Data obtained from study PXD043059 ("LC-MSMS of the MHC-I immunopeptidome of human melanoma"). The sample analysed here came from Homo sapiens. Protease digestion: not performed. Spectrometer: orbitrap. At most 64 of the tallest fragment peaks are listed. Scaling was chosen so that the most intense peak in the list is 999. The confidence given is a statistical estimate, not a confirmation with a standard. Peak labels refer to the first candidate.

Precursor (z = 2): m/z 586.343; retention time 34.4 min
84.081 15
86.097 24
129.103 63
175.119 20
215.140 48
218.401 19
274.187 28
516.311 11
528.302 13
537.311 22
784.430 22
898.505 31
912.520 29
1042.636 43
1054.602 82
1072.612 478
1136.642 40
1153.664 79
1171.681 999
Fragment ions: 84.08 imm. K-NH3, 86.10 imm. L/I, 215.14 a2, 274.19 y2, 516.31 y4, 784.43 y6-NH3, 898.51 b7, 912.52 y7-NH3, 1042.64 y8, 1054.60 b8, 1171.68 prec
Possible sequences:
#1 EIKERIERV | very high
Modified residues: none
Molecular formula: C50H90N16O16
Explained intensity: 64%
Bonds covered: 4 of 8
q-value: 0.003
Observed mass: 1170.671 Da